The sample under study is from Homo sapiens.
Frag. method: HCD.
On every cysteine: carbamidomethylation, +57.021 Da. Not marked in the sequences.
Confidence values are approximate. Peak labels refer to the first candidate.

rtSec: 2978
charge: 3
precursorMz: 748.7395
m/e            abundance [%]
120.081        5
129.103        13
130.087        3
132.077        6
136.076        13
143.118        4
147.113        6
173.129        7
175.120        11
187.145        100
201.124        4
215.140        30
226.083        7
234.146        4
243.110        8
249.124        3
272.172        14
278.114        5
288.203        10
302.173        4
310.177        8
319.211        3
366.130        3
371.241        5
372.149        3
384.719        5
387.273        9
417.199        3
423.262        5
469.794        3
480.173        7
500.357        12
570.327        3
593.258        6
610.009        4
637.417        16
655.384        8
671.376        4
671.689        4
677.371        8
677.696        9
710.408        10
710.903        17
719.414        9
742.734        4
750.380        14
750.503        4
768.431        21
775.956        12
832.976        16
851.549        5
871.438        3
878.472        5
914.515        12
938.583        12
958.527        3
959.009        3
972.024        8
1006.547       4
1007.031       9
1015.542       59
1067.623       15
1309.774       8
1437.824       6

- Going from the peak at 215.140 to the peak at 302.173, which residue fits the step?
  A residue mass of 87.032, that of serine (S), matches the observed gap of 87.033.

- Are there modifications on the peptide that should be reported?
  Yes, it is modified: deamidation on Q8.

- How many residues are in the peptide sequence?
  The peptide is 19 residues long.

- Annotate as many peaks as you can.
  136.076 (Y immonium); 173.129 (int. LS-CO); 187.145 (a2); 201.124 (int. LS); 215.140 (b2); 278.114 (int. YN); 288.203 (y2); 302.173 (b3); 366.130 (int. SDY); 417.199 (b4); 480.173 (int. SDYN); 500.357 (y4); 710.408 (y12-H2O 2+); 710.903 (y12-NH3 2+); 719.414 (y12 2+); 742.734 (p-H2O 3+); 750.503 (y6); 775.956 (y13 2+); 832.976 (y14 2+); 914.515 (y15 2+); 972.024 (y16 2+); 1006.547 (y17-H2O 2+); 1007.031 (y17-NH3 2+); 1015.542 (y17 2+); 1437.824 (y12)

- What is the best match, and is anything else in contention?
  TLSDYNIQ[Deamidated]KESTLHLVLRL, high